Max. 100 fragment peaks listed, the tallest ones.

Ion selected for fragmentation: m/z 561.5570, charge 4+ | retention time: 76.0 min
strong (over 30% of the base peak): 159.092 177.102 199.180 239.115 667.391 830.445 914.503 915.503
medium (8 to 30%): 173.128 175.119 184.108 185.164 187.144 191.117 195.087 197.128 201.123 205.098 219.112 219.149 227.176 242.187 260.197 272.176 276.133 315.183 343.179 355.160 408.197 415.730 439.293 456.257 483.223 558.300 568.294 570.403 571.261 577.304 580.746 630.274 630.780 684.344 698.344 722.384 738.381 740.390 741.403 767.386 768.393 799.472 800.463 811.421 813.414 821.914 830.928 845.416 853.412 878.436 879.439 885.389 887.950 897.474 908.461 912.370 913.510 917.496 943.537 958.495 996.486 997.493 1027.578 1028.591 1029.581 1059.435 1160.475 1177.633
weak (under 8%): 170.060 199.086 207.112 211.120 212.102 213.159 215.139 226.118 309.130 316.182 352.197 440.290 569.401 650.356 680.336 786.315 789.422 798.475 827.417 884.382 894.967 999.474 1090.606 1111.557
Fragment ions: 260.197 = y2 +LK | 667.391 = y6 | 830.445 = y7 +Y | 415.730 = y7 2+ | 943.537 = y8 +L | 315.183 = y8 3+ | 1090.606 = y9 +F | 1177.633 = y10 +S | 343.179 = b2 +[Carbamidomethyl]-VW | 456.257 = b3 +I | 577.304 = b10 2+ | 242.187 = y2-H2O | 650.356 = y6-NH3 | 821.914 = y15-NH3 2+ | 568.294 = b10-H2O 2+ | 226.118 = int. PGA | 309.130 = int. GNH | 355.160 = int. PGAE | 408.197 = int. GNHV | 483.223 = int. PGAEQ | 159.092 = imm W
Call: [Carbamidomethyl]-VWIKPGAEQSFLYGNHVLK - 0.35

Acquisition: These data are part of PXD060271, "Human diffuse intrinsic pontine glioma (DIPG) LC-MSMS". In terms of species, the sample is from Homo sapiens. Sample conditions: material: cells; extract: anti-Flag immunoprecipitation. The protease here was trypsin. Instrument used: Q Exactive HF. Fragmentation used: HCD.